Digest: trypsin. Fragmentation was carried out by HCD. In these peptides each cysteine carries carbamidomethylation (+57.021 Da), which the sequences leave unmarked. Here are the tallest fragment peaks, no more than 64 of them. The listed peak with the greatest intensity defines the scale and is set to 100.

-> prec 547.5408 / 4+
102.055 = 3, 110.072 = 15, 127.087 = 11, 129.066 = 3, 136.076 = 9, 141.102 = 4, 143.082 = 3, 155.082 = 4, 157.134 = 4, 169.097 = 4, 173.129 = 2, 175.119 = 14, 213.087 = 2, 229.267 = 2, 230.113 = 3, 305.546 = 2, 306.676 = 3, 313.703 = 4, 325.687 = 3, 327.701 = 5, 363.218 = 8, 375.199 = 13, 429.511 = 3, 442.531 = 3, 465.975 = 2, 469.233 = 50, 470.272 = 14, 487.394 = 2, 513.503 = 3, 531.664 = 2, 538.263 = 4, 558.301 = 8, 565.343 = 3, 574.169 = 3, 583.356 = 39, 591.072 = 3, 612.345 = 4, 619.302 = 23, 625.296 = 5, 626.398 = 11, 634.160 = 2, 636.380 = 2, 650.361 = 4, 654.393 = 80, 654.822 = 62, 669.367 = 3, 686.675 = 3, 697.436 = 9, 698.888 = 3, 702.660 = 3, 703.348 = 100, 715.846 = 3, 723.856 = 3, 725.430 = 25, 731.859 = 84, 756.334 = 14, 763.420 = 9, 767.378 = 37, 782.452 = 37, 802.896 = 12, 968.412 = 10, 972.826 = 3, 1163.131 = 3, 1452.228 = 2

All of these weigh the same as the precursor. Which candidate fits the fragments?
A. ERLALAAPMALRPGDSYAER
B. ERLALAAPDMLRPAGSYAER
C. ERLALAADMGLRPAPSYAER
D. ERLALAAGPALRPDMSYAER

It is D, ERLALAAGPALRPDMSYAER. Matched b and y ions stand at 13 for A, 14 for B, 13 for C and 20 for D.

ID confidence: firm
Interpreted peaks: 175.119 y1 | 375.199 y3 | 538.263 y4 | 625.296 y5 | 756.334 y6 | 968.412 y8 | 619.302 y10++ | 654.822 y11++ | 703.348 y12++ | 469.233 y12+++ | 731.859 y13++ | 767.378 y14++ | 802.896 y15++ | 470.272 b4 | 583.356 b5 | 654.393 b6 | 327.701 b6++ | 725.430 b7 | 363.218 b7++ | 782.452 b8 | 565.343 b5-H2O | 636.380 b6-H2O | 102.055 a1 | 626.398 a6 | 697.436 a7 | 127.087 internal GP-CO | 129.066 internal AG | 141.102 internal PA-CO | 143.082 internal AA | 155.082 internal GP | 169.097 internal PA | 213.087 internal PD | 650.361 internal PALRPD | 136.076 Y immonium